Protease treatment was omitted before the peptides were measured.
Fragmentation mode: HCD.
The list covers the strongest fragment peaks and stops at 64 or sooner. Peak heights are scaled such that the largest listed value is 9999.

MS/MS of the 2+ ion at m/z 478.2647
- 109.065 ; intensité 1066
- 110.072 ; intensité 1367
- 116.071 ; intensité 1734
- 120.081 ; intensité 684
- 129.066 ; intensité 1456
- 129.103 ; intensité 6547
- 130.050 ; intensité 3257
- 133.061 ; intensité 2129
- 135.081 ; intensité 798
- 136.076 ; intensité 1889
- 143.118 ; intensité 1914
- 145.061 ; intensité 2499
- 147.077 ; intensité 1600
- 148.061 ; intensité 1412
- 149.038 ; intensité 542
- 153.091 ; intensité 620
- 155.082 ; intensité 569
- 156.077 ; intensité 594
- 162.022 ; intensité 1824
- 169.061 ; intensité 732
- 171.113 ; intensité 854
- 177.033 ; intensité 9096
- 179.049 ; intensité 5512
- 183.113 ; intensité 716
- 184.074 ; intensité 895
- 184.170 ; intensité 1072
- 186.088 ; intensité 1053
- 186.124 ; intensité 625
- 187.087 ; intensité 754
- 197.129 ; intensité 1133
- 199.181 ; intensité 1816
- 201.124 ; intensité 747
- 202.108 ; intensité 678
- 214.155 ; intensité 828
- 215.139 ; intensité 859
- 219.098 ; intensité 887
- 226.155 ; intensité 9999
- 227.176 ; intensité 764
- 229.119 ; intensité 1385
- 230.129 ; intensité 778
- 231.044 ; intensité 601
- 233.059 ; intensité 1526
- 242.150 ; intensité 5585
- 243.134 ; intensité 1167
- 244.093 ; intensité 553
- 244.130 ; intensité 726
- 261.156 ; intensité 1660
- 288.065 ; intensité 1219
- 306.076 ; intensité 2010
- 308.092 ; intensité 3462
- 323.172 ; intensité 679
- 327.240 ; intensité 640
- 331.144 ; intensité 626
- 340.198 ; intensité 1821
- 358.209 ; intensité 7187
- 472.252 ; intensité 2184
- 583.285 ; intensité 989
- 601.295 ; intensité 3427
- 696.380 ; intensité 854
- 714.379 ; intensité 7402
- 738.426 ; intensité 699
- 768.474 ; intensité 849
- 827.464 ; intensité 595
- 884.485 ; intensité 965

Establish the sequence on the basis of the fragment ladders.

The precursor sits at m/z 478.2647 with charge 2+, so the neutral mass is 954.515 Da.

y ions in order from the C-terminus, measured from water plus a proton (19.018):
y1 133.061: +114.043 = N
y2 261.156: +128.095 = K
y3 358.209: +97.053 = P
y4 472.252: +114.043 = N
y5 601.295: +129.043 = E
y6 714.379: +113.084 = L/I
y7 827.464: +113.085 = L/I
y8 884.485: +57.021 = G
Gap from the last y ion to MH+: 71.04 = A

Start at 1.007 (a proton) and follow the b series from the N-terminus:
b 129.066: +128.059 = possibly Q, or A + G
b 242.150: +113.084 = L/I

The spectrum matches AGILENPKN, whose calculated mass is 954.513 Da. These steps cannot tell L from I.

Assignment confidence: very high, 99%
Annotation:
b2	129.07
y1	133.06
a3	214.16
b3	242.15
y2-NH3	244.13
y2	261.16
y3-H2O	340.20
y3	358.21
y4	472.25
y5-H2O	583.29
y5	601.30
y6	714.38
y7	827.46
y8	884.49